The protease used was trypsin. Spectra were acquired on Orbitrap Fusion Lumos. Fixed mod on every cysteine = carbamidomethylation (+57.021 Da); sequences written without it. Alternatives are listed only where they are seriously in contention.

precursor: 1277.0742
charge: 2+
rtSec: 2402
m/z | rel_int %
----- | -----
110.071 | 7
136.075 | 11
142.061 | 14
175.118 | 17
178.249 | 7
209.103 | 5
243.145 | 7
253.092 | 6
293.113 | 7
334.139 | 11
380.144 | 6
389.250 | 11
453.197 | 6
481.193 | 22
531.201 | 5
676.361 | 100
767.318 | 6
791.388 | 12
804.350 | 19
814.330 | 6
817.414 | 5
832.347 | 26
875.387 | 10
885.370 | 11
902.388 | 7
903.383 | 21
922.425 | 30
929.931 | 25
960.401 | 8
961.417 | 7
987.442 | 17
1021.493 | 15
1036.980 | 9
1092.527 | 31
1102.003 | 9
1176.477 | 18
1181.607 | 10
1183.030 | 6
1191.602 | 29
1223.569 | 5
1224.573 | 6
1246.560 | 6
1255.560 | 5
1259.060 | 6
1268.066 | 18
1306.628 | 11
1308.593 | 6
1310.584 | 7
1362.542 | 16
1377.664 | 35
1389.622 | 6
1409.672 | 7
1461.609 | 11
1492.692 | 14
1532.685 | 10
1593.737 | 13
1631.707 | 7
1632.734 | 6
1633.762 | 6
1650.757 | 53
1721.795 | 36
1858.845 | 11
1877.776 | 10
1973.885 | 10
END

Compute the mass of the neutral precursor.
2552.134 Da, from (m/z − 1.00728) × 2.

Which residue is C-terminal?
The residue is arginine (R).

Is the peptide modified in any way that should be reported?
Yes, the peptide has deamidation on N6.

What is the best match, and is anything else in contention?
{"ASYEVN(+0.98)HTGTDADVAVMDGTELTR": "good, 90%"}

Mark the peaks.
imm H	110.07
imm Y	136.08
y1	175.12
N(+0.98)H internal	253.09
YE internal	293.11
SYE internal	380.14
y3	389.25
y6	676.36
y7	791.39
a8	875.39
b8-18	885.37
b8	903.38
y8	922.43
b9	960.40
y9	1021.49
y10	1092.53
b11	1176.48
y11	1191.60
precursor-18^2+	1268.07
y12	1306.63
b13	1362.54
y13	1377.66
b14	1461.61
y14	1492.69
y15	1593.74
b16	1631.71
y16	1650.76
b18	1877.78

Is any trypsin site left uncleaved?
Missed sites: 0.

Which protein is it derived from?
Porin (CTM53_07345, A0AAJ3RUD1), residues 265 to 288.

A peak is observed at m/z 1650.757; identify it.
m/z 1650.757 is assigned as y16, that is, the last 16 residues (GTDADVAVMDGTELTR), charge 1+.

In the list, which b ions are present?
b8, b9, b11, b13, b14, b16 and b18.